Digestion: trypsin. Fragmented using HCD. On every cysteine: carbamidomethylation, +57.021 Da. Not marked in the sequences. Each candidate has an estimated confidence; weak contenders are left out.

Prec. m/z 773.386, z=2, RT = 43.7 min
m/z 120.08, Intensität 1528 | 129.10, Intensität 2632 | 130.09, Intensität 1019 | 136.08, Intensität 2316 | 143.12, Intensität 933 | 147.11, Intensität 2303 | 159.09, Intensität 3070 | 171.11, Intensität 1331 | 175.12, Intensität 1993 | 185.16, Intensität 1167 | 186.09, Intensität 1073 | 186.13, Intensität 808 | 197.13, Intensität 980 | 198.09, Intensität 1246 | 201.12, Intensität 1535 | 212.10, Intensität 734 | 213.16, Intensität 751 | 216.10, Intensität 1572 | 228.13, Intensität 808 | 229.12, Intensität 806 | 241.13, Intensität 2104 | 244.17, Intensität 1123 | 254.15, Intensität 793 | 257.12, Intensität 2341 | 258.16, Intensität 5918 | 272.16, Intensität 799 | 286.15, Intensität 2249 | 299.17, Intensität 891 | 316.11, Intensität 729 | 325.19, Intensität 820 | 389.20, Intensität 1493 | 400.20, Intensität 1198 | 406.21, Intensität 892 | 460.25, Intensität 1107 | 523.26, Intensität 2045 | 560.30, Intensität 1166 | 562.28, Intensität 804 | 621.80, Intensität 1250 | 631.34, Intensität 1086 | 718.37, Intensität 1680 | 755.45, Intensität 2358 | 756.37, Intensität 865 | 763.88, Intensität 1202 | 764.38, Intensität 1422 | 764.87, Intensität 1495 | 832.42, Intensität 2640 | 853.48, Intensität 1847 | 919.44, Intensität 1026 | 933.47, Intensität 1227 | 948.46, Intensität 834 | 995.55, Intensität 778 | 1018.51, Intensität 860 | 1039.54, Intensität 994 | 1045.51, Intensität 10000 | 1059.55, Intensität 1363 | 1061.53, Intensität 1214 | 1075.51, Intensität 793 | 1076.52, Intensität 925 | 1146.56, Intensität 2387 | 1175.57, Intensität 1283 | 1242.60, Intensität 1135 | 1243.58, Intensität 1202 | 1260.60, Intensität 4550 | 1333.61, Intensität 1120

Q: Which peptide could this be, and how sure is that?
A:
- WVNTPTESAGGLGEK 0.99

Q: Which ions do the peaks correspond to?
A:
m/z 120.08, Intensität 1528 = n/a | 129.10, Intensität 2632 = y1-H2O | 130.09, Intensität 1019 = y1-NH3 | 136.08, Intensität 2316 = n/a | 143.12, Intensität 933 = int GL-CO | 147.11, Intensität 2303 = y1 | 159.09, Intensität 3070 = imm(W) | 171.11, Intensität 1331 = int GL | 175.12, Intensität 1993 = n/a | 185.16, Intensität 1167 = n/a | 186.09, Intensität 1073 = int AGG | 186.13, Intensität 808 = n/a | 197.13, Intensität 980 = n/a | 198.09, Intensität 1246 = int NT-H2O | 201.12, Intensität 1535 = n/a | 212.10, Intensität 734 = n/a | 213.16, Intensität 751 = n/a | 216.10, Intensität 1572 = int NT | 228.13, Intensität 808 = int GGL | 229.12, Intensität 806 = n/a | 241.13, Intensität 2104 = n/a | 244.17, Intensität 1123 = n/a | 254.15, Intensität 793 = n/a | 257.12, Intensität 2341 = n/a | 258.16, Intensität 5918 = a2 | 272.16, Intensität 799 = n/a | 286.15, Intensität 2249 = b2 | 299.17, Intensität 891 = int AGGL | 316.11, Intensität 729 = n/a | 325.19, Intensität 820 = n/a | 389.20, Intensität 1493 = n/a | 400.20, Intensität 1198 = b3 | 406.21, Intensität 892 = n/a | 460.25, Intensität 1107 = n/a | 523.26, Intensität 2045 = y11^2 | 560.30, Intensität 1166 = y6 | 562.28, Intensität 804 = n/a | 621.80, Intensität 1250 = y13-H2O^2 | 631.34, Intensität 1086 = y7 | 718.37, Intensität 1680 = y8 | 755.45, Intensität 2358 = n/a | 756.37, Intensität 865 = n/a | 763.88, Intensität 1202 = n/a | 764.38, Intensität 1422 = parent-H2O^2 | 764.87, Intensität 1495 = parent-NH3^2 | 832.42, Intensität 2640 = n/a | 853.48, Intensität 1847 = n/a | 919.44, Intensität 1026 = n/a | 933.47, Intensität 1227 = n/a | 948.46, Intensität 834 = y10 | 995.55, Intensität 778 = n/a | 1018.51, Intensität 860 = n/a | 1039.54, Intensität 994 = n/a | 1045.51, Intensität 10000 = y11 | 1059.55, Intensität 1363 = n/a | 1061.53, Intensität 1214 = n/a | 1075.51, Intensität 793 = n/a | 1076.52, Intensität 925 = n/a | 1146.56, Intensität 2387 = y12 | 1175.57, Intensität 1283 = n/a | 1242.60, Intensität 1135 = y13-H2O | 1243.58, Intensität 1202 = y13-NH3 | 1260.60, Intensität 4550 = y13 | 1333.61, Intensität 1120 = n/a

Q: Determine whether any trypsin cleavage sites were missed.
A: None were missed.

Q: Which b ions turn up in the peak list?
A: b2 and b3.

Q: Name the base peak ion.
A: The peak at m/z 1045.51 is the ion y11, which here means the last 11 residues (PTESAGGLGEK), charge 1+.